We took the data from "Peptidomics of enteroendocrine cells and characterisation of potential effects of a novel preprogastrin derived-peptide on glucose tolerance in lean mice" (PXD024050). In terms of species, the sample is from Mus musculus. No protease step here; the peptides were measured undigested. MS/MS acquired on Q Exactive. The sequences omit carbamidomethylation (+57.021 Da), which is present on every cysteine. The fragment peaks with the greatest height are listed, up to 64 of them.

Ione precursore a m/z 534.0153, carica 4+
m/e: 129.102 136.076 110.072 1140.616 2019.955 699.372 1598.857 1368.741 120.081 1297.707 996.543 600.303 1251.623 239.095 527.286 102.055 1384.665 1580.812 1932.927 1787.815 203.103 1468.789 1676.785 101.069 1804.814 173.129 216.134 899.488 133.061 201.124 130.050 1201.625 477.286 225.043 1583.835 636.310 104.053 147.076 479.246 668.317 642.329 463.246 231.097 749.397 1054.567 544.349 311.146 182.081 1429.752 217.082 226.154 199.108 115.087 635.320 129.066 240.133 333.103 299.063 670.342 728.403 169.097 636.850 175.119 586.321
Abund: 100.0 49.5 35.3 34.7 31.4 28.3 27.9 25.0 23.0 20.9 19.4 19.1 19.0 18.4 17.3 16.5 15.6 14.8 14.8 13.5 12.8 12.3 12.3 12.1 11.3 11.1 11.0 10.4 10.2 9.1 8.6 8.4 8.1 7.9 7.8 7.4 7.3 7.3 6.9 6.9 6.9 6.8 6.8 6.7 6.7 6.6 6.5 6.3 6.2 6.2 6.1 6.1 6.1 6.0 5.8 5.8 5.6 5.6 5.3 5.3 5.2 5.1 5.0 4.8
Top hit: ISKQEYDESGPSIVHRKC
Estimated confidence: secure, 99%
Next best: -
Chemical formula: C90H145N27O31S
Calculated monoisotopic mass: 2132.0321 Da
Bond coverage: 13 of 17
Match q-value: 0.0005
Peak assignments:
imm. E	102.06
imm. H	110.07
imm. Y	136.08
a2	173.13
b2	201.12
int SK	216.13
int ES	217.08
y3	463.25
y9²⁺	527.29
b5	586.32
y4	600.30
y11²⁺	635.32
y5	699.37
y7	899.49
y8	996.54
y11-H2O	1251.62
y12	1384.67
y14	1676.79
y15-NH3	1787.82
y15	1804.81
y16	1932.93
y17	2019.96